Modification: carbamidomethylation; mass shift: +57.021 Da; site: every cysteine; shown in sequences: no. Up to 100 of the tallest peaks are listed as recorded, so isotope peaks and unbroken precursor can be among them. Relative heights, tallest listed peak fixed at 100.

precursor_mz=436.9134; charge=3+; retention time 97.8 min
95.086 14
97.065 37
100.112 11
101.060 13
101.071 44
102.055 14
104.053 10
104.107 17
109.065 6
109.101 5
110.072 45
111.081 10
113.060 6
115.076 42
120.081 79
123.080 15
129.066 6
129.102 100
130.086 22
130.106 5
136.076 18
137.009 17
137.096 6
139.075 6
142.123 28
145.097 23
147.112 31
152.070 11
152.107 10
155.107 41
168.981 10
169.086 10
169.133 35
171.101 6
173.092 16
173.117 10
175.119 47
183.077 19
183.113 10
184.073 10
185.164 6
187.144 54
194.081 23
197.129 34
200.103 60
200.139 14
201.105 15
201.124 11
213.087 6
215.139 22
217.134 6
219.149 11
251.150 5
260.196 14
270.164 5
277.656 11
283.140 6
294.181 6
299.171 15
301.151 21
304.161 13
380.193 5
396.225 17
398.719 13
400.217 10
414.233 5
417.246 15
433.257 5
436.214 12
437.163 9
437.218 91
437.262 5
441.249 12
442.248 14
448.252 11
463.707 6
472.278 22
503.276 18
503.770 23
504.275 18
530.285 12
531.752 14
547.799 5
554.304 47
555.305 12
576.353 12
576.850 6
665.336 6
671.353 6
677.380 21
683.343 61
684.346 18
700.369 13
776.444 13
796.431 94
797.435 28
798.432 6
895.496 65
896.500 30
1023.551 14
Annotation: 175.119 [y1 +R]; 304.161 [y2 +E]; 417.246 [y3 +L]; 554.304 [y4 +H]; 277.656 [y4++]; 683.343 [y5 +E]; 796.431 [y6 +I]; 398.719 [y6++]; 895.496 [y7 +V]; 448.252 [y7++]; 1023.551 [y8 +Q]; 547.799 [y9++ +A]; 215.139 [b2 +IT]; 414.233 [b4 +AQ]; 400.217 [y3-NH3]; 665.336 [y5-H2O]; 503.276 [y8-H2O++]; 503.770 [y8-NH3++]; 197.129 [b2-H2O]; 396.225 [b4-H2O]; 187.144 [a2]; 283.140 [TAQ-H2O internal]; 299.171 [AQV internal]; 301.151 [TAQ internal]; 380.193 [IEH internal]; 101.071 [imm Q]; 102.055 [imm E]; 110.072 [imm H]; 504.275 [y8-NH3++ isotope]; 555.305 [y4 isotope]; 684.346 [y5 isotope]; 797.435 [y6 isotope]; 798.432 [y6 2nd isotope]; 896.500 [y7 isotope]
Best match: ITAQVIEHLER (prob. 99%)
Mods: none
Formula: C57H97N17O18
Theoretical neutral mass: 1307.7197 Da
Explained intensity: 42%
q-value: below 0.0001
From protein: Glutamyl-tRNA(Gln) amidotransferase subunit C, mitochondrial (GATC, G7N5Y7)
Residues: 32-42

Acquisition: The study's record names Macaca mulatta and Rattus norvegicus. Sample details: material: dorsolateral prefrontal cortex; time: 15.5 years of age; age group: young; extract: heat-stable fraction, total lysate (unenriched). Digest: trypsin. For these measurements the instrument was Q Exactive.